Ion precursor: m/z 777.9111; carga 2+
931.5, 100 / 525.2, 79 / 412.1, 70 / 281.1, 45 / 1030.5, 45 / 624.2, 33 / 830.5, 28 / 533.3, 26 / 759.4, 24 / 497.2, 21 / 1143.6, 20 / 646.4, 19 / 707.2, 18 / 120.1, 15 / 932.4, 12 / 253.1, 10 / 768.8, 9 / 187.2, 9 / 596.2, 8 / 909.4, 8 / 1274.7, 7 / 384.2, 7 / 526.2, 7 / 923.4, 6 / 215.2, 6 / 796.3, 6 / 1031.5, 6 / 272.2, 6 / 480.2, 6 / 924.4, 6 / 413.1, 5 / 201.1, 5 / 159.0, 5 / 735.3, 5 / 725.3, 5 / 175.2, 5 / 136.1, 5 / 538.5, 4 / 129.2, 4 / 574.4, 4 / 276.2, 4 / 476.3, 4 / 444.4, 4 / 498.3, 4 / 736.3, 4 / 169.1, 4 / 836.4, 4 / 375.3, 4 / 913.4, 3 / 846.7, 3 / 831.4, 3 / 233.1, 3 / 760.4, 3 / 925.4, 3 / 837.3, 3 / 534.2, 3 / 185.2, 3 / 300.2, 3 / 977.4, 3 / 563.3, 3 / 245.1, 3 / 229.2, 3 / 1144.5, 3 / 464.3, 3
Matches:
1. C(pyrocam)HMLVTALLGTVTR (medium, 75%)
Neutral mass: 1553.808 Da
Fragment assignments:
y1	175.2
a2	253.1
y2	276.2
b2	281.1
y3	375.3
a3	384.2
b3	412.1
b3 isotope	413.1
y4	476.3
a4	497.2
b4	525.2
b4 isotope	526.2
y5	533.3
y5 isotope	534.2
a5	596.2
b5	624.2
y6	646.4
b6-H2O	707.2
b6	725.3
y7	759.4
y7 isotope	760.4
prec-H2O 2+	768.8
b7	796.3
y8	830.5
y8 isotope	831.4
b8	909.4
y9	931.5
y9 isotope	932.4
y10	1030.5
y10 isotope	1031.5
y11	1143.6
y11 isotope	1144.5
y12	1274.7

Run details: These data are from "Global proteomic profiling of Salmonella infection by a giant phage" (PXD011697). The sample was obtained from Salmonella phage SPN3US. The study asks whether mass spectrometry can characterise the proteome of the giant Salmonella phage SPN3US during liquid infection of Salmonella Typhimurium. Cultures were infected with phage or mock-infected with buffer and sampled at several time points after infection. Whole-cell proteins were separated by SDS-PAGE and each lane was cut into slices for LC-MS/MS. Sample details: material: cells; medium: M9CA medium with glucose. Digestion enzyme: trypsin. These spectra were measured on Orbitrap Fusion Lumos. Fragments were measured at unit resolution, so match them within 0.5 m/z.